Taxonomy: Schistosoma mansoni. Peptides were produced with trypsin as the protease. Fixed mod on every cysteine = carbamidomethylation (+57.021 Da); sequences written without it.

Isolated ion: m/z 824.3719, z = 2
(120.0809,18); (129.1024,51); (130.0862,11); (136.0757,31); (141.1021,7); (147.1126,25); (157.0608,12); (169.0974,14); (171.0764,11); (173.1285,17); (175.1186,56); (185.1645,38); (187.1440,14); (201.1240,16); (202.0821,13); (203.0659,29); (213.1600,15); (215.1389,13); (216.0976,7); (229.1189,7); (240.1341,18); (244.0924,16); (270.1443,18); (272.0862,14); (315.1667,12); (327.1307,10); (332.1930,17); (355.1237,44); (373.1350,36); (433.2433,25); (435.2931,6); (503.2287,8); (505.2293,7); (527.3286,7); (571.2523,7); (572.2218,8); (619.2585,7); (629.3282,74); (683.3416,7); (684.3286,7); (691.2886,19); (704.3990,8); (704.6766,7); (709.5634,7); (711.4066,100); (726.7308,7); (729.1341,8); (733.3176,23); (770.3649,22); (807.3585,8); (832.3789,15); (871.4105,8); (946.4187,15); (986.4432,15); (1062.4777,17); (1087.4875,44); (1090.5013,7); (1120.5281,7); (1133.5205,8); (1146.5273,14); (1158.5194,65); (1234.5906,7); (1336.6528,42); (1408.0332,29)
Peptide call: SDSTVATDTSSYTNAK
Reliability: 0.99
Elemental formula: C66H106N18O31
Mass error: +1.3 ppm
Explained intensity: 35%
Cleavages seen: 10 of 15
From protein: 26S proteasome non-ATPase regulatory subunit 1 (A0A5K4FCI3)
Measured neutral mass: 1646.729 Da
Interpreted peaks:
mz,ion
147.1126,y1 +K
332.1930,y3 +NA
433.2433,y4 +T
683.3416,y6 +SY
770.3649,y7 +S
871.4105,y8 +T
986.4432,y9 +D
1087.4875,y10 +T
1158.5194,y11 +A
203.0659,b2 +SD
129.1024,y1-H2O
130.0862,y1-NH3
201.1240,y2-NH3
315.1667,y3-NH3
571.2523,y11-NH3++
272.0862,b3-H2O
373.1350,b4-H2O
136.0757,imm. Y